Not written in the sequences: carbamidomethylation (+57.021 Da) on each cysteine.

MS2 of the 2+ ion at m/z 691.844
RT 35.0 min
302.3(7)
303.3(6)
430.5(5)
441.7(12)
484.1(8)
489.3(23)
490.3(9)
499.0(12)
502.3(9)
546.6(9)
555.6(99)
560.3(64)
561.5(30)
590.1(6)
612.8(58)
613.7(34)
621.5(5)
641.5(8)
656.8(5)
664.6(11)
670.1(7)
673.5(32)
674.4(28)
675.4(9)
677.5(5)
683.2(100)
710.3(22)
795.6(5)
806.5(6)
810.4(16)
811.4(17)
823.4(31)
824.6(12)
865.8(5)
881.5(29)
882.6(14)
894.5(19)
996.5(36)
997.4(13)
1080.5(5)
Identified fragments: {"683.2": "p-H2O^2+", "555.6": "y9^2+", "560.3": "y4", "612.8": "y10^2+", "996.5": "y8", "673.5": "y5", "823.4": "b8", "561.5": "y4 isotope", "881.5": "y7", "489.3": "y3", "710.3": "b7", "894.5": "b9", "810.4": "y6", "882.6": "y7 isotope", "997.4": "y8 isotope", "499.0": "y8^2+", "824.6": "b8 isotope", "546.6": "y9-H2O^2+", "502.3": "b5", "490.3": "y3 isotope", "641.5": "y11^2+", "484.1": "b5-H2O", "806.5": "b8-NH3", "1080.5": "b10", "795.6": "a8"}
Interpretation: TGDLDAHIAWQR
How sure: confident
Elemental formula: C60H91N19O19; Monoisotopic mass: 1381.6739 Da; Share of listed intensity explained: 81%; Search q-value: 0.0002; Residues the ladder does not order: Q11-R12

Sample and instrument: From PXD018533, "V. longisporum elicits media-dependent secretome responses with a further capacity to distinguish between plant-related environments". Organism: Verticillium longisporum. Conditions of this sample: strain: Vl43; material: culture supernatant (exoproteome); medium: simulated xylem medium; time: 4 days in test medium after 4 days pre-culture. Protease for the digest: trypsin. Spectra were recorded on LTQ Orbitrap Velos using CID fragmentation. The fragment scans are low resolution (about ±0.5 m/z).